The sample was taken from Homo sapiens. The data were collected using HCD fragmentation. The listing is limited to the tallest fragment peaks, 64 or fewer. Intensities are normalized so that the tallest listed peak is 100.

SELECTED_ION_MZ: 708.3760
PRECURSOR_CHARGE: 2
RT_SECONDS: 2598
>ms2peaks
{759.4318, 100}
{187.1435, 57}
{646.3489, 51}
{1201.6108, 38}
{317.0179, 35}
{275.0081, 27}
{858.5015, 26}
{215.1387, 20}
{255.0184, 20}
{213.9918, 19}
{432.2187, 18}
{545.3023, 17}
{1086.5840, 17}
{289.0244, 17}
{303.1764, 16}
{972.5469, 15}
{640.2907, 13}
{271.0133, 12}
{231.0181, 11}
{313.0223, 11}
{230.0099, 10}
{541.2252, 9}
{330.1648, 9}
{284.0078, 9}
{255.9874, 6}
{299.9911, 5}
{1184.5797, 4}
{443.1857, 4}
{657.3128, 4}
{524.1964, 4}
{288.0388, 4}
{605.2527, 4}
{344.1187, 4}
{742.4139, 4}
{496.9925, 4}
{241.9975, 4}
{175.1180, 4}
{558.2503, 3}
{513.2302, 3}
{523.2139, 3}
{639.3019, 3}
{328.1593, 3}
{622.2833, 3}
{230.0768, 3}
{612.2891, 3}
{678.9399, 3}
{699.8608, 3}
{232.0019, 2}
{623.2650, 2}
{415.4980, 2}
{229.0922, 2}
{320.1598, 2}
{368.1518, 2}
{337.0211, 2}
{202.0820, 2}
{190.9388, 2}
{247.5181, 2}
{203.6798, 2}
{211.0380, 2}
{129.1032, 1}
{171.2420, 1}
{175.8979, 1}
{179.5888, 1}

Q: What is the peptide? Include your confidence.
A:
1. TLDNNVLTLEQR (secure, 99%)

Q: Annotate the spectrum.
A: 175.1180 y1; 187.1435 a2; 202.0820 internal DN-CO; 215.1387 b2; 229.0922 internal NN; 230.0768 internal DN; 303.1764 y2; 328.1593 internal NNV; 330.1648 b3; 344.1187 internal DNN; 432.2187 y3; 443.1857 internal DNNV; 541.2252 b5-NH3; 545.3023 y4; 558.2503 b5; 639.3019 b6-H2O; 640.2907 b6-NH3; 646.3489 y5; 657.3128 b6; 699.8608 precursor-NH3++; 742.4139 y6-NH3; 759.4318 y6; 858.5015 y7; 972.5469 y8; 1086.5840 y9; 1184.5797 y10-NH3; 1201.6108 y10

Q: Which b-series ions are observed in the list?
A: b2, b3, b5 and b6.